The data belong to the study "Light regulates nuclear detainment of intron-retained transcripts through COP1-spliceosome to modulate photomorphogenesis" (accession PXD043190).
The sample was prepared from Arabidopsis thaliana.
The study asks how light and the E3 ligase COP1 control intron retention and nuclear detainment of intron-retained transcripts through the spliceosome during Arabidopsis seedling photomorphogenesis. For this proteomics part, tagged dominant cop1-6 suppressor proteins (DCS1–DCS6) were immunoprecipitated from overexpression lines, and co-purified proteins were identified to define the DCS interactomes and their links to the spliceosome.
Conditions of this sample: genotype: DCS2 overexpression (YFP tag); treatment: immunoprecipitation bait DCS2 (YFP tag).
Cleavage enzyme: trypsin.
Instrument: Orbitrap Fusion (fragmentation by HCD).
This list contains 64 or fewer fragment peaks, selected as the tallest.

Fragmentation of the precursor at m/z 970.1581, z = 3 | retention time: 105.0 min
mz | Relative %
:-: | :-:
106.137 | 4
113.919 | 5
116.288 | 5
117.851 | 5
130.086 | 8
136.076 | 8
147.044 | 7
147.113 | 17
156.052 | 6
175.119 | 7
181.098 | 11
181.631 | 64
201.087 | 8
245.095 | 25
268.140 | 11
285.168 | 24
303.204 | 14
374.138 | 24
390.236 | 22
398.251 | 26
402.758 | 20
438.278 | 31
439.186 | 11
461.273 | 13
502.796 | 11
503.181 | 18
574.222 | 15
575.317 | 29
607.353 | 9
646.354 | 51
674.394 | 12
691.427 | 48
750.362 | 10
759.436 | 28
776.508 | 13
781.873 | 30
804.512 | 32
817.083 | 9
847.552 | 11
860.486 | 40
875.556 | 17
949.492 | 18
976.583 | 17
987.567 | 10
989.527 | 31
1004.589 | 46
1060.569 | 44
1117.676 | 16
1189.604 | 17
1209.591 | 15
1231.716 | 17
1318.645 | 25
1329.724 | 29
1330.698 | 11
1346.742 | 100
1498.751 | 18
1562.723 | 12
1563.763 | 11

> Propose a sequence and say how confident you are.
QRIPPVLAELNDPM[+15.9949]EEAETIANASGVK 99%

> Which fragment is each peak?
130.086 y1-NH3; 147.113 y1; 201.087 int(AE); 245.095 int(PM[+15.9949]); 268.140 b2-NH3; 285.168 b2; 303.204 y3; 374.138 int(PM[+15.9949]E); 390.236 y4; 398.251 b3; 402.758 b7++; 438.278 b8++; 461.273 y5; 502.796 b9++; 503.181 int(PM[+15.9949]EE); 574.222 int(PM[+15.9949]EEA); 575.317 y6; 607.353 b11-H2O++; 646.354 y7; 674.394 b6-NH3; 691.427 b6; 759.436 y8; 781.873 y15++; 804.512 b7; 847.552 a8; 860.486 y9; 875.556 b8; 987.567 b9-NH3; 989.527 y10; 1004.589 b9; 1060.569 y11; 1117.676 b10; 1189.604 y12; 1231.716 b11; 1318.645 y13; 1329.724 b12-NH3; 1346.742 b12; 1498.751 y15-CH4SO